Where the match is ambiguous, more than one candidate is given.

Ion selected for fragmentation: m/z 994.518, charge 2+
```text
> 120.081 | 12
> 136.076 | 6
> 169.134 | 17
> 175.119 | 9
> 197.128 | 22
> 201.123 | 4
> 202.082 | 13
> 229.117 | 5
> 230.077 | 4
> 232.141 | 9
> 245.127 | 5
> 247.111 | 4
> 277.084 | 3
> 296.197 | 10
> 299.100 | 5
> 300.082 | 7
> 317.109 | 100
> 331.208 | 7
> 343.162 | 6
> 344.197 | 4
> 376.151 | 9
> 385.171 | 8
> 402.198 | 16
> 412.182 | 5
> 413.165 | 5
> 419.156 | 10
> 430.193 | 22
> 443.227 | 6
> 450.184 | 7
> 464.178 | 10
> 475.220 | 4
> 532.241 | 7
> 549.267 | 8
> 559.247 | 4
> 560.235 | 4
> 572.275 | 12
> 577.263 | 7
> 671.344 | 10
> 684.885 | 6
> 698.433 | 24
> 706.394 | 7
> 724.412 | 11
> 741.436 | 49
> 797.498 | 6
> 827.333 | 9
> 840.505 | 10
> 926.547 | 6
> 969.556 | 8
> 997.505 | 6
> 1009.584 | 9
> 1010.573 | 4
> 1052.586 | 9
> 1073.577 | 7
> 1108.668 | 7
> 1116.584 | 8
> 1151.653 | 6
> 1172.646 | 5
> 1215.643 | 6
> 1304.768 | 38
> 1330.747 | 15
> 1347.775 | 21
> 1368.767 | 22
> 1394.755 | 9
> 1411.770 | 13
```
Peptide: SNDLFPVVM(+15.99)EVPAAK(+43.01)VGR
Confidence: 0.85
Could also be: none
Share of listed intensity explained: 70%
Backbone bonds with an ion: 12 of 17
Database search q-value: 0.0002
Protein match: RRM domain-containing protein (PTSG_00905, F2TXU0)
Protein positions: 480-497
Species: Salpingoeca rosetta
Assignments:
immonium F	120.081
internal PV-CO	169.134
y1+	175.119
internal PV	197.128
internal DL-CO	201.123
b2+	202.082
internal DL	229.117
internal ND	230.077
y2+	232.141
internal FP	245.127
internal VM(+15.99)	247.111
internal M(+15.99)E	277.084
internal PVV	296.197
b3-H2O+	299.100
b3-NH3+	300.082
b3+	317.109
y3+	331.208
internal NDL	343.162
internal FPV	344.197
internal VM(+15.99)E	376.151
a4+	402.198
b4-H2O+	412.182
b4-NH3+	413.165
b4+	430.193
internal VVM(+15.99)E	475.220
a5+	549.267
b5-H2O+	559.247
b5-NH3+	560.235
internal PVVM(+15.99)E	572.275
b5+	577.263
internal PVVM(+15.99)EV	671.344
y13++	706.394
y7-NH3+	724.412
y7+	741.436
y8+	840.505
y9+	969.556
y10-CH4SO+	1052.586
y10+	1116.584
y11-CH4SO+	1151.653
y11+	1215.643
y13-CH4SO+	1347.775
y13-NH3+	1394.755
y13+	1411.770

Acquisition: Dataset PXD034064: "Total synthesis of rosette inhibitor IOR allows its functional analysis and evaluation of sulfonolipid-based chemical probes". Digested with trypsin.